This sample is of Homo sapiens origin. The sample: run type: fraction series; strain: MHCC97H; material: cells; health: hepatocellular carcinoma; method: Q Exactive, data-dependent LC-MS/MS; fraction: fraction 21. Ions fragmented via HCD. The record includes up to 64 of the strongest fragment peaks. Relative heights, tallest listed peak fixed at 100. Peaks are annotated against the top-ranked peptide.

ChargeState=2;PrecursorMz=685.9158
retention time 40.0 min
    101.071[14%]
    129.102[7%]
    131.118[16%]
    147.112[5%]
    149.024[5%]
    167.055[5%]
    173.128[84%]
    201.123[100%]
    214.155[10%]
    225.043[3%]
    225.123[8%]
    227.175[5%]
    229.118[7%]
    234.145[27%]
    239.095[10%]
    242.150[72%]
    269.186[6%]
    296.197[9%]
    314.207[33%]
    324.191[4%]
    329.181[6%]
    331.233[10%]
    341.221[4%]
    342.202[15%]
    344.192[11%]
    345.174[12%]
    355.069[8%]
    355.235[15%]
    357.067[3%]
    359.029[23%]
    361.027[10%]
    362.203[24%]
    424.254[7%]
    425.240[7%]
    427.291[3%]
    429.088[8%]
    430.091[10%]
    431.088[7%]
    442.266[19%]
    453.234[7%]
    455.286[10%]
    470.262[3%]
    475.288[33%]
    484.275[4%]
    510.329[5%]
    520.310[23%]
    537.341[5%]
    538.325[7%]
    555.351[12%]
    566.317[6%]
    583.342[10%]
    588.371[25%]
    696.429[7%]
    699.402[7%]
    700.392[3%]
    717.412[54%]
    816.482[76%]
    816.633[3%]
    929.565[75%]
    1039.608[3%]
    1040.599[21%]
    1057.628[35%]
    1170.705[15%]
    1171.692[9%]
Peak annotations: 147.112 -> y1; 234.145 -> y2; 362.203 -> y3; 475.288 -> y4; 588.371 -> y5; 717.412 -> y6; 816.482 -> y7; 929.565 -> y8; 1057.628 -> y9; 1170.705 -> y10; 201.123 -> b2; 314.207 -> b3; 442.266 -> b4; 555.351 -> b5; 129.102 -> y1-H2O; 344.192 -> y3-H2O; 345.174 -> y3-NH3; 699.402 -> y6-H2O; 700.392 -> y6-NH3; 1039.608 -> y9-H2O; 1040.599 -> y9-NH3; 520.310 -> y9-H2O²⁺; 296.197 -> b3-H2O; 424.254 -> b4-H2O; 425.240 -> b4-NH3; 537.341 -> b5-H2O; 538.325 -> b5-NH3; 173.128 -> a2; 214.155 -> int LQ-CO; 227.175 -> int LL; 229.118 -> int VE; 242.150 -> int LQ; 324.191 -> int LVE-H2O; 329.181 -> int LQS; 341.221 -> int QLV; 342.202 -> int LVE; 355.235 -> int LLQ; 455.286 -> int LVEI; 470.262 -> int QLVE; 484.275 -> int EILQ; 101.071 -> Q immonium
Suggested sequence: SLLQLVEILQSK
Estimated probability: 0.99
Runners-up: -
PTMs: none
Elemental formula: C62H111N15O19
Calculated mass: 1369.8181 Da
Precursor error: -0.7 ppm
Share of listed intensity explained: 83%
Backbone bonds with an ion: 10 of 11
Protein: Unconventional myosin-Ic (MYO1C, O00159)
Species: Homo sapiens
Measured neutral mass: 1369.817 Da